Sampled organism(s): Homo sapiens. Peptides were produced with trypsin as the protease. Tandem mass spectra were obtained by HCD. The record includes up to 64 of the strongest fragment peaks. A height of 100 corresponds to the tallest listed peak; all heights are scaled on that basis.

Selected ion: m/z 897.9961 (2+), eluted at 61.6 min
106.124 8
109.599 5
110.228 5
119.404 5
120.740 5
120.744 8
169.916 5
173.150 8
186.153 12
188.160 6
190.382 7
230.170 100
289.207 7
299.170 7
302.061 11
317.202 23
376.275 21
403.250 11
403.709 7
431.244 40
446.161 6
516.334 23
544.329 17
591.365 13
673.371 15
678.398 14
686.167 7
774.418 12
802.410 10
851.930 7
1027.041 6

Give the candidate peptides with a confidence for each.
(tmt)-SNIEETTISSQK(tmt)
Chance of being right: 0.99

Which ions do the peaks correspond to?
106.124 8 ?
109.599 5 ?
110.228 5 ?
119.404 5 ?
120.740 5 ?
120.744 8 ?
169.916 5 ?
173.150 8 ?
186.153 12 ?
188.160 6 ?
190.382 7 ?
230.170 100 intact tag
289.207 7 a1
299.170 7 ?
302.061 11 ?
317.202 23 b1
376.275 21 y1
403.250 11 a2
403.709 7 ?
431.244 40 b2
446.161 6 ?
516.334 23 a3
544.329 17 b3
591.365 13 y3
673.371 15 b4
678.398 14 y4
686.167 7 ?
774.418 12 a5
802.410 10 b5
851.930 7 ?
1027.041 6 ?

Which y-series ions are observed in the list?
y1, y3 and y4.

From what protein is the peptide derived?
Alpha-internexin (INA, Q16352), residues 487 to 498.

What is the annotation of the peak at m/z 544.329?
m/z 544.329, ion b3, the first 3 residues (SNI), charge 1+.

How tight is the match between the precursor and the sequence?
Against the calculated m/z of 897.9961, the error is 0.0 ppm.